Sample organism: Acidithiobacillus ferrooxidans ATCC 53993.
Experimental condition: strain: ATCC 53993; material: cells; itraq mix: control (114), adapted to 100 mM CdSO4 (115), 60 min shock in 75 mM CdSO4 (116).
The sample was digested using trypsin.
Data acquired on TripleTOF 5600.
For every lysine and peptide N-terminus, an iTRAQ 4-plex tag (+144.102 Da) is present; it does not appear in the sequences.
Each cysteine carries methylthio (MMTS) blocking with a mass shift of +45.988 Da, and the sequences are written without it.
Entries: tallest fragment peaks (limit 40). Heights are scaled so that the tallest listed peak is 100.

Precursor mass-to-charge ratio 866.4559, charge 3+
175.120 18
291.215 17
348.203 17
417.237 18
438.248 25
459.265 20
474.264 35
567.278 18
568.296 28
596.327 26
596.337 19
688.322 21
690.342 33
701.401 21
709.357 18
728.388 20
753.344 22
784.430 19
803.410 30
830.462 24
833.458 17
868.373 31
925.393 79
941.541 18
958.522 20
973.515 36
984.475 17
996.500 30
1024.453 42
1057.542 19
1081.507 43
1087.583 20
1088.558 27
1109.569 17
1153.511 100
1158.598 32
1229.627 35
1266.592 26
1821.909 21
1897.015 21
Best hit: AVSGHVLEVNLDNFQEAVVGLSR
How sure: probable
Other candidates: none in contention
Modified residues: only the fixed ones
Mass error: -10.5 ppm
Explained intensity: 16%
Bond coverage: 6 of 22
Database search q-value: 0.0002
Protein match: Thioredoxin (trxA, A0A2W1KGI5)
Residues: 2-24
Neutral mass: 2596.346 Da
Assignments: 175.12 is y1+, 348.20 is b6++, 459.27 is b4+, 596.33 is b5+, 830.46 is y8+, 958.52 is y9+, 1087.58 is y10-H2O+, 1088.56 is y10-NH3+